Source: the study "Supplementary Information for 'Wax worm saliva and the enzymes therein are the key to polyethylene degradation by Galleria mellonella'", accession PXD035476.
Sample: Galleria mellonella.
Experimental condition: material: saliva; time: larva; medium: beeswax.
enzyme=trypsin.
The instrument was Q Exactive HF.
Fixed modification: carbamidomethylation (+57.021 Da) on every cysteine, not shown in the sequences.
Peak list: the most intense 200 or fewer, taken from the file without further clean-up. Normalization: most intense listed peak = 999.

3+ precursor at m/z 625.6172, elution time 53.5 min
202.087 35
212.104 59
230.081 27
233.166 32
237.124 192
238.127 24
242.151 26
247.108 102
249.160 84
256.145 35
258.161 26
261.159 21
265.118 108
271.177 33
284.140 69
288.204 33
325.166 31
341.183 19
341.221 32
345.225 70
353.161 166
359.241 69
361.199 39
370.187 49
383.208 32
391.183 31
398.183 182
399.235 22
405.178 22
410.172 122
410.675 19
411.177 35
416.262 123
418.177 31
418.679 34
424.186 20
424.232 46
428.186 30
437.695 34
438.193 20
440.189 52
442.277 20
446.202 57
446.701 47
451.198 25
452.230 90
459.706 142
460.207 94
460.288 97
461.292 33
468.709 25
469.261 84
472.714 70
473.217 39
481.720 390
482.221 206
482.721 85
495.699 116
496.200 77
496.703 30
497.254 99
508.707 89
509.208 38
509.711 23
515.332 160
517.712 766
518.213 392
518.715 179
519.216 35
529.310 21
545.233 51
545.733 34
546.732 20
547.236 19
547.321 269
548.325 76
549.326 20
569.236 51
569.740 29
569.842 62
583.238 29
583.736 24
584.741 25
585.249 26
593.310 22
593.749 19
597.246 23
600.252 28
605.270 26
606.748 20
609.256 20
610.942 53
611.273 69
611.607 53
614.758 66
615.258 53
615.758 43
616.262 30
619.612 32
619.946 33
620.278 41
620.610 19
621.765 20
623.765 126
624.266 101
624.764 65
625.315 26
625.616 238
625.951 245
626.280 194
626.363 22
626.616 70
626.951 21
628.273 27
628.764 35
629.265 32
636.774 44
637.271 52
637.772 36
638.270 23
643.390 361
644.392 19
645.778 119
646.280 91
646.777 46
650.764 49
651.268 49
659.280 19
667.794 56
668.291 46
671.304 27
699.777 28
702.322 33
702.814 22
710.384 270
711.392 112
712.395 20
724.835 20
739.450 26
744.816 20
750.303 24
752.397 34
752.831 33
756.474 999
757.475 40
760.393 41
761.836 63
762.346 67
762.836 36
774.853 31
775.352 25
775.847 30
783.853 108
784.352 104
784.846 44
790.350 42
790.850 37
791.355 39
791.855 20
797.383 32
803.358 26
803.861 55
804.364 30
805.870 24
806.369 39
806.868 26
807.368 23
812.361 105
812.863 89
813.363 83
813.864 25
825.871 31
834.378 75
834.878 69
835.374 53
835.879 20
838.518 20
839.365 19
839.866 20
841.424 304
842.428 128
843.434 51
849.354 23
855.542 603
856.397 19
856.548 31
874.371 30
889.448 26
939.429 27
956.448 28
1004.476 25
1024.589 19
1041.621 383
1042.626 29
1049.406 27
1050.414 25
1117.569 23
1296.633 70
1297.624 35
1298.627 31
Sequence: YTYIPTAADMYSTALR with a calcium ion in place of two protons (+37.947 Da); the site is not settled
Chance of being right: 90%
Taxon: Galleria mellonella; Precursor neutral mass: 1873.830 Da
Marked peaks: a(2) (237.124), a(2) isotope (238.127), b(2)-H2O (247.108), b(2) (265.118), y(2)-NH3 (271.177), y(2) (288.204), y(3) (359.241), b(3)-H2O (410.172), b(3)-H2O isotope (411.177), b(3) (428.186), y(4)-H2O (442.277), y(4) (460.288), y(4) isotope (461.292), y(5)-H2O (529.310), y(5) (547.321), y(5) isotope (548.325), y(5) 2nd isotope (549.326), p-H2O^3 (619.612), p-H2O^3 isotope (619.946), p-H2O^3 2nd isotope (620.278), p-H2O^3 3rd isotope (620.610), p^3 (625.616), p^3 isotope (625.951), p^3 2nd isotope (626.280), p^3 3rd isotope (626.616), y(12)-NH3^2 (659.280), y(12)^2 (667.794), y(12)^2 isotope (668.291), y(6) (710.384), y(6) isotope (711.392), y(6) 2nd isotope (712.395), y(14)^2 (805.870), y(14)^2 isotope (806.369), y(14)^2 2nd isotope (806.868), y(14)^2 3rd isotope (807.368), y(7) (841.424), y(7) isotope (842.428), y(7) 2nd isotope (843.434), y(15)^2 (856.397)